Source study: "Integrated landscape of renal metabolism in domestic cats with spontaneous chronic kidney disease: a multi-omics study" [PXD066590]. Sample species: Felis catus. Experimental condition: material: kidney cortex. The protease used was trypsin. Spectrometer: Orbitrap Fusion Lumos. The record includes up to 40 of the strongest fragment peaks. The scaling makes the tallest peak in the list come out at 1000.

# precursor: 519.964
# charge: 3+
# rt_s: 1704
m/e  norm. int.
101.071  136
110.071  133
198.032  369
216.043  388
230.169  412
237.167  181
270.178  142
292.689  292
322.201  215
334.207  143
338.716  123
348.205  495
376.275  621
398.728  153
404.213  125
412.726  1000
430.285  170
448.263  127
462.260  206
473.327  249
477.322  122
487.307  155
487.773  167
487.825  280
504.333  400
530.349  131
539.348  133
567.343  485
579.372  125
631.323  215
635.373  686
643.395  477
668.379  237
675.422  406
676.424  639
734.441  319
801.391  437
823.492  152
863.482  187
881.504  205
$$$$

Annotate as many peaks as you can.
y1 +K[TMT6plex] (376.28) | y2 +Q (504.33) | y3 +M (635.37) | y4 +V (734.44) | y5 +E (863.48) | b2 +[TMT6plex]-LS (430.29) | b3 +H (567.34) | b4^2+ +Q (348.21) | b5^2+ +E (412.73) | b6^2+ +V (462.26) | y2-NH3 (487.31) | b5-NH3^2+ (404.21) | a3 (539.35) | Imm-Q (101.07) | Imm-H (110.07) | tag ion (230.17)

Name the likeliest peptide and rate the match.
[TMT6plex]-LSHQEVMQK[TMT6plex]
Est. probability: 99%

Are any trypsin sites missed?
No missed sites.

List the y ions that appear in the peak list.
y1, y2, y3, y4 and y5.